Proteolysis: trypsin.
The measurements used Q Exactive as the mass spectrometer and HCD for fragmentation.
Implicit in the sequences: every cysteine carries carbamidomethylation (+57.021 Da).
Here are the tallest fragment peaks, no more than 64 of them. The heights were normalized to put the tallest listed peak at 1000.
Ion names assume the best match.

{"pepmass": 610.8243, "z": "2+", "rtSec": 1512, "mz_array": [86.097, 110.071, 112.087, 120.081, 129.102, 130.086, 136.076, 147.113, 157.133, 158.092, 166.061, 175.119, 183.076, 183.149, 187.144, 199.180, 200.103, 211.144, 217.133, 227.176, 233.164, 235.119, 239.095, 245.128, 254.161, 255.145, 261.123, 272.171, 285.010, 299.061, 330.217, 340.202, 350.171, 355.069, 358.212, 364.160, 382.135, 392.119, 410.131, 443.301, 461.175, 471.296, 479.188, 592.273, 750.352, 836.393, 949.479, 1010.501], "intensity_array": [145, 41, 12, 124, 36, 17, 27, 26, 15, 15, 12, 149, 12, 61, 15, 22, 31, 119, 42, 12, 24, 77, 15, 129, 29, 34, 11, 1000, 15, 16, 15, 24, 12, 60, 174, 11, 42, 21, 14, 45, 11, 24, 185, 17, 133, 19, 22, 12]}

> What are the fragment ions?
272.171 [y2], 479.188 [internal PHED], 358.212 [b3], 175.119 [y1], 86.097 [Imm-L/I], 750.352 [y6], 245.128 [internal PF], 120.081 [Imm-F], 211.144 [b2], 235.119 [internal PH], 183.149 [a2], 443.301 [a4], 382.135 [internal HED], 217.133 [internal PF-CO], 110.071 [Imm-H], 255.145 [y2-NH3], 254.161 [y2-H2O], 471.296 [b4], 340.202 [b3-H2O], 949.479 [b8], 330.217 [a3], 158.092 [y1-NH3], 1010.501 [y8], 112.087 [Imm-R-NH3], 364.160 [internal PHE]

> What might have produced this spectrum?
LPFIPHEDPR, 0.99

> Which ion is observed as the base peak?
Ion y2 is the peak at m/z 272.171: the last 2 residues (PR), charge 1+.

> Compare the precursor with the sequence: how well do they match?
From the calculated m/z, 610.8248, an error of -0.7 ppm follows.